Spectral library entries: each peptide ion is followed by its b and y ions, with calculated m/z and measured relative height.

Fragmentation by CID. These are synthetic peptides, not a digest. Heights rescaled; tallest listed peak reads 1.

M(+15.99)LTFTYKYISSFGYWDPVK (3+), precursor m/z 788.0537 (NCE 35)
Mz 864.4250 Int 1.000 y7
Mz 1051.5171 Int 0.400 y17^2
Mz 1011.4935 Int 0.390 y8
Mz 952.9500 Int 0.370 b15^2
Mz 644.3402 Int 0.360 y5
Mz 1185.5575 Int 0.360 y10
Mz 807.4036 Int 0.320 y6
Mz 778.3787 Int 0.290 b13^2
Mz 458.2609 Int 0.260 y4
Mz 859.9103 Int 0.230 b14^2
Mz 1010.4635 Int 0.220 b16^2
Mz 343.2340 Int 0.200 y3
Mz 1064.5121 Int 0.190 b8
Mz 731.3561 Int 0.180 y12^2
Mz 773.3538 Int 0.170 b6
Mz 1098.5255 Int 0.160 y9
Mz 749.8680 Int 0.150 b12^2
Mz 1000.9933 Int 0.150 y16^2
Mz 1108.5240 Int 0.150 b18^2
Mz 632.8177 Int 0.130 b10^2
Mz 901.4488 Int 0.130 b7
Mz 1177.5962 Int 0.130 b9
Mz 589.3018 Int 0.120 b9^2
Mz 261.1267 Int 0.110 b2
Mz 676.3337 Int 0.100 b11^2
Mz 927.4590 Int 0.100 y15^2
Mz 506.2504 Int 0.080 y8^2
Mz 610.2905 Int 0.080 b5
Mz 362.1744 Int 0.070 b3
Mz 532.7597 Int 0.070 b8^2
Mz 876.9352 Int 0.070 y14^2
Mz 649.8244 Int 0.060 y11^2
Mz 1058.9899 Int 0.060 b17^2
Mz 1264.6282 Int 0.060 b10
Mz 509.2428 Int 0.050 b4
Mz 404.2054 Int 0.040 y6^2
Mz 549.7664 Int 0.040 y9^2
Mz 593.2824 Int 0.040 y10^2
Mz 432.7162 Int 0.020 y7^2
Mz 1298.6416 Int 0.020 y11
Mz 1351.6603 Int 0.020 b11
Mz 1498.7286 Int 0.020 b12
Mz 795.4036 Int 0.010 y13^2
Mz 1555.7501 Int 0.010 b13

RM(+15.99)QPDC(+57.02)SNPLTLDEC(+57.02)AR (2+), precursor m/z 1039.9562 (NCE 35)
Mz 535.2293 Int 1.000 y4
Mz 1435.6304 Int 0.988 y12
Mz 644.2820 Int 0.537 b5
Mz 1544.6832 Int 0.427 b13
Mz 1074.5248 Int 0.207 y9
Mz 1005.3877 Int 0.122 b8
Mz 406.1867 Int 0.110 y3
Mz 650.2562 Int 0.073 y5
Mz 1673.7258 Int 0.073 b14
Mz 537.7661 Int 0.061 y9^2
Mz 1429.6562 Int 0.061 b12
Mz 864.3880 Int 0.049 y7
Mz 977.4720 Int 0.049 y8
Mz 1215.5245 Int 0.049 b10
Mz 715.3318 Int 0.037 b12^2
Mz 952.9004 Int 0.037 b16^2
Mz 1188.5677 Int 0.037 y10
Mz 1647.7101 Int 0.037 y14
Mz 763.3403 Int 0.024 y6
Mz 804.3127 Int 0.024 b6
Mz 1275.5997 Int 0.024 y11
Mz 1316.5721 Int 0.024 b11
Mz 1904.7936 Int 0.024 b16
Mz 961.9057 Int 0.012 y16^2

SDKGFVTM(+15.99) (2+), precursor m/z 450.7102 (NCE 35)
Mz 634.3195 Int 1.000 b6
Mz 267.1009 Int 0.920 y2
Mz 735.3672 Int 0.540 b7
Mz 535.2511 Int 0.410 b5
Mz 366.1693 Int 0.400 y3
Mz 166.0532 Int 0.380 y1
Mz 698.3542 Int 0.170 y6
Mz 570.2592 Int 0.150 y5
Mz 203.0663 Int 0.100 b2
Mz 268.1292 Int 0.090 b5^2
Mz 331.1612 Int 0.050 b3
Mz 388.1827 Int 0.040 b4
Mz 407.1942 Int 0.040 y7^2
Mz 513.2377 Int 0.040 y4
Mz 368.1872 Int 0.020 b7^2
Mz 349.6807 Int 0.010 y6^2
Mz 813.3811 Int 0.010 y7

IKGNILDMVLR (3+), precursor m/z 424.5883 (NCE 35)
Mz 288.2030 Int 1.000 y2
Mz 387.2714 Int 0.940 y3
Mz 377.7265 Int 0.670 b7^2
Mz 492.7810 Int 0.590 b9^2
Mz 317.1731 Int 0.560 y5^2
Mz 518.3119 Int 0.480 y4
Mz 443.2468 Int 0.410 b8^2
Mz 320.2130 Int 0.400 b6^2
Mz 633.3389 Int 0.390 y5
Mz 639.4188 Int 0.310 b6
Mz 259.6596 Int 0.280 y4^2
Mz 754.4457 Int 0.270 b7
Mz 579.8368 Int 0.260 y10^2
Mz 526.3348 Int 0.230 b5
Mz 373.7151 Int 0.190 y6^2
Mz 413.2507 Int 0.120 b4
Mz 549.3230 Int 0.110 b10^2
Mz 175.1190 Int 0.100 y1
Mz 885.4863 Int 0.080 b8
Mz 299.2078 Int 0.040 b3
Mz 194.1394 Int 0.030 y3^2
Mz 242.1863 Int 0.020 b2
Mz 487.2786 Int 0.010 y8^2
Mz 746.4229 Int 0.010 y6

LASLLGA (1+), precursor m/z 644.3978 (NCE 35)
Mz 555.3501 Int 1.000 b6
Mz 498.3286 Int 0.580 b5
Mz 385.2445 Int 0.200 b4
Mz 460.2766 Int 0.060 y5
Mz 272.1605 Int 0.050 b3
Mz 373.2445 Int 0.050 y4
Mz 260.1605 Int 0.020 y3